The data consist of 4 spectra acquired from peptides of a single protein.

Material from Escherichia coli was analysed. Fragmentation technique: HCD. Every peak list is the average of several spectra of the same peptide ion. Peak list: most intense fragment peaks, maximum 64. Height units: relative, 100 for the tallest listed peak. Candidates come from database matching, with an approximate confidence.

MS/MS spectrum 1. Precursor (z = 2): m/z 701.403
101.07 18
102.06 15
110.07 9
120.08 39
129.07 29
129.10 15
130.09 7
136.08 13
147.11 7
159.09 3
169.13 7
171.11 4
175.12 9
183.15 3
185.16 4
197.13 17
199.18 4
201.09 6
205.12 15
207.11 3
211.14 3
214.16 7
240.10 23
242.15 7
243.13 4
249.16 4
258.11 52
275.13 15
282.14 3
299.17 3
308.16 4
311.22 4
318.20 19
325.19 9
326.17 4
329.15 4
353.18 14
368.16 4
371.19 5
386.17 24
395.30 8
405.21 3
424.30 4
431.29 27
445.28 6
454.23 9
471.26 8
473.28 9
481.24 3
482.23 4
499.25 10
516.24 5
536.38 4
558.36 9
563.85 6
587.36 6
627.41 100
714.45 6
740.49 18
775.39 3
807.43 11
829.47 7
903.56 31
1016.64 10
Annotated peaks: a2 at 101.07, imm(E) at 102.06, b2 at 129.07, imm(Y) at 136.08, internal-PV-28 at 169.13, internal-IP-28 at 183.15, internal-PV at 197.13, internal-AE at 201.09, y1 at 205.12, internal-IP at 211.14, internal-QI-28 at 214.16, b3-18 at 240.10, internal-QI at 242.15, b3 at 258.11, y2 at 318.20, internal-AEQ at 329.15, internal-EQI-18 at 353.18, b4-18 at 368.16, internal-EQI at 371.19, b4 at 386.17, internal-QIY at 405.21, y3 at 431.29, a5 at 471.26, internal-YIPV at 473.28, b5-18 at 481.24, b5-17 at 482.23, b5 at 499.25, y5 at 627.41, y6 at 740.49, b7 at 775.39, y7 at 903.56, y8 at 1016.64
Call: GAEQIYIPVLIK[Carboxymethyl] [secure]

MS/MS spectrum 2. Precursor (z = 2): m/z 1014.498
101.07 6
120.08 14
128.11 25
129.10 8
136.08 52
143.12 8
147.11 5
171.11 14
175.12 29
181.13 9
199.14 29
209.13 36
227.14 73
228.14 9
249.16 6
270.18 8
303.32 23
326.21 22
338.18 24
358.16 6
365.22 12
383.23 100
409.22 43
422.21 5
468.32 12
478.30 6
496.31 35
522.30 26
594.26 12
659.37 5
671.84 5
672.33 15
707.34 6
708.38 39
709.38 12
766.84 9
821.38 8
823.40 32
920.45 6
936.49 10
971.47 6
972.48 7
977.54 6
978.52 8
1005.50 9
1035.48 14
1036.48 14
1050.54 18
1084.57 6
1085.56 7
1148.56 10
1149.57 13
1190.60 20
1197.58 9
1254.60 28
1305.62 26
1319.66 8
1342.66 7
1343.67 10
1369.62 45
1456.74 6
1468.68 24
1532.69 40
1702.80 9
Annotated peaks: a1 at 128.11, imm(Y) at 136.08, internal-AV-28 at 143.12, internal-AV at 171.11, y1 at 175.12, a2 at 199.14, b2-18 at 209.13, b2 at 227.14, internal-NL at 228.14, internal-VGL at 270.18, b3 at 326.21, y2 at 338.18, b4-18 at 365.22, b4 at 383.23, y3 at 409.22, a5 at 468.32, b5-18 at 478.30, b5 at 496.31, y4 at 522.30, b6 at 659.37, y5 at 708.38, y5 iso1 at 709.38, y12(2+) at 766.84, y6 at 823.40, y7 at 936.49, precursor-18(2+) at 1005.50, y8 at 1050.54, y10-64 at 1190.60, y9 at 1197.58, y10 at 1254.60, y11-64 at 1305.62, y11 at 1369.62, y12-64 at 1468.68, y12 at 1532.69, y14 at 1702.80
Call: [Acetyl]-LAVGLYDGM[Oxidation]NLDWLAYR [secure]

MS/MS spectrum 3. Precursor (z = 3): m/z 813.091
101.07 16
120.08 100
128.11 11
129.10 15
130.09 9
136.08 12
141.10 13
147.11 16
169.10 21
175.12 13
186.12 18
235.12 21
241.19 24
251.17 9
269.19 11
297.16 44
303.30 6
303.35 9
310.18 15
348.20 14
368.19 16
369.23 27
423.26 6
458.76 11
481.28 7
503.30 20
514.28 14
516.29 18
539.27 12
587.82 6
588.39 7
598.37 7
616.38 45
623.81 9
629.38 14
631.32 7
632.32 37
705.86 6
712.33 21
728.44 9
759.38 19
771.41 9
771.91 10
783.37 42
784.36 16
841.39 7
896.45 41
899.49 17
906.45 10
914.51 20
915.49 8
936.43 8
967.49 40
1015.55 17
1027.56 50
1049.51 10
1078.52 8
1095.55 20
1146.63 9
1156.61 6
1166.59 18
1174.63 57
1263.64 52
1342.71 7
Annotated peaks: imm(Q) at 101.07, imm(F) at 120.08, a1 at 128.11, y1-18 at 129.10, y1-17 at 130.09, imm(Y) at 136.08, internal-PA-28 at 141.10, y1 at 147.11, internal-PA at 169.10, internal-PH at 235.12, a2 at 241.19, b2-18 at 251.17, b2 at 269.19, internal-PAQ at 297.16, y2 at 310.18, internal-LPH at 348.20, internal-PAQA at 368.19, y3 at 423.26, internal-PAQAL at 481.28, b4 at 503.30, b9(2+) at 514.28, internal-PHIPA at 516.29, y9-18(2+) at 539.27, b10(2+) at 587.82, a5 at 588.39, b5-18 at 598.37, b5 at 616.38, y11-17(2+) at 623.81, internal-PHIPAD at 631.32, y11(2+) at 632.32, y12(2+) at 705.86, y5 at 712.33, b14(2+) at 771.41, b14(2+) iso1 at 771.91, y6 at 783.37, y7 at 896.45, b8 at 899.49, y8 at 967.49, b9 at 1027.56, y9-17 at 1078.52, y9 at 1095.55, a10 at 1146.63, b10-18 at 1156.61, y10 at 1166.59, b10 at 1174.63, y11 at 1263.64, b12 at 1342.71
Call: [Acetyl]-LLPHIPADQFPAQALAC[Carbamidomethyl]ELYK [secure]

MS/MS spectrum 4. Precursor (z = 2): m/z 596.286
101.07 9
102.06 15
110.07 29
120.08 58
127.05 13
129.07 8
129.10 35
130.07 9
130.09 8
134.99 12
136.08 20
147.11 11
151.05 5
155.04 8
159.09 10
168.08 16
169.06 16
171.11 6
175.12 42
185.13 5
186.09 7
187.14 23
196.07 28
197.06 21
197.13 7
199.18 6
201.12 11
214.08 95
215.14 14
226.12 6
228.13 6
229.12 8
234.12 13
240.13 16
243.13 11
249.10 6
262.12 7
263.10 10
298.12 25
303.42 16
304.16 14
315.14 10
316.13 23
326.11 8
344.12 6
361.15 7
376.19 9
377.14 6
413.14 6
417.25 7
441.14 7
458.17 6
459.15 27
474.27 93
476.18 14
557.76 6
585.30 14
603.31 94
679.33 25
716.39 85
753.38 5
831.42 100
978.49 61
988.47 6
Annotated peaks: imm(E) at 102.06, imm(F) at 120.08, internal-GL at 171.11, y1 at 175.12, a2 at 186.09, b2-18 at 196.07, b2-17 at 197.06, internal-DL-28 at 201.12, b2 at 214.08, internal-LE-28 at 215.14, internal-DL at 229.12, internal-NF-28 at 234.12, internal-LE at 243.13, internal-NF at 262.12, internal-FD at 263.10, y2 at 304.16, b3-17 at 344.12, b3 at 361.15, internal-FDL at 376.19, internal-NFD at 377.14, y3 at 417.25, b4-18 at 458.17, b4-17 at 459.15, y4 at 474.27, b4 at 476.18, y5-18 at 585.30, y5 at 603.31, y6 at 716.39, y7 at 831.42, y8 at 978.49
Call: [Acetyl]-GNFDLEGLER [secure]

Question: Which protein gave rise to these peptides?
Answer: Tryptophanase (tnaA, P0A853).

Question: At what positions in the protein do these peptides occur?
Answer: GAEQIYIPVLIK (104-115), GNFDLEGLER (169-178), LAVGLYDGMNLDWLAYR (318-334), LLPHIPADQFPAQALACELYK (367-387).

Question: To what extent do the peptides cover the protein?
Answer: Out of 471 residues, 60; that is 13%.